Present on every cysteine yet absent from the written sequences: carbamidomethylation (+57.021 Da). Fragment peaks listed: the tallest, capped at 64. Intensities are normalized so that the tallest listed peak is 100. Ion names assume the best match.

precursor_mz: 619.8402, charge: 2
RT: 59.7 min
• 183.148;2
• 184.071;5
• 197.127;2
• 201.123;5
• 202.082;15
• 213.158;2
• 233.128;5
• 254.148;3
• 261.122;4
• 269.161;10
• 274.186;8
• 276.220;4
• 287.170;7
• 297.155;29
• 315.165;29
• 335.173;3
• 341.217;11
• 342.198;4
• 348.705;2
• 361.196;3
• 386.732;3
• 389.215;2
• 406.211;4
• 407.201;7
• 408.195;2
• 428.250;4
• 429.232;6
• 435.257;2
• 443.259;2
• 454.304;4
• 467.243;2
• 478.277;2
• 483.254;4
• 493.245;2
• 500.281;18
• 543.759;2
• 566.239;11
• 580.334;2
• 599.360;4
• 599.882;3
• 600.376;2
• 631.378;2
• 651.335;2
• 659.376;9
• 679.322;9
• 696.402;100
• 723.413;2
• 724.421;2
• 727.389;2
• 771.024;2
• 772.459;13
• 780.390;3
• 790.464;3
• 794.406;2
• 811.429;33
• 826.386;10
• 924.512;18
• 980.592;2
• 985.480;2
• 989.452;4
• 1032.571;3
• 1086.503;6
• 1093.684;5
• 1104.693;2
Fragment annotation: 274.186 [y2], 500.281 [y4], 696.402 [y6], 348.705 [y6++], 811.429 [y7], 924.512 [y8], 202.082 [b2], 315.165 [b3], 428.250 [b4], 483.254 [y4-NH3], 794.406 [y7-NH3], 184.071 [b2-H2O], 297.155 [b3-H2O], 287.170 [a3], 197.127 [int. PV], 201.123 [int. SL], 429.232 [int. SLLD]
Leading candidate: [+43.0058]-ASLLDPVPEVR
Confidence in the match: 0.99
PTMs: carbamylation on the N-terminus
Monoisotopic mass: 1237.6667 Da
Precursor mass error: -0.6 ppm
Explained intensity: 61%
Bond coverage: 6 of 10

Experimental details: The sample comes from Homo sapiens. The digesting enzyme was trypsin. These are HCD spectra.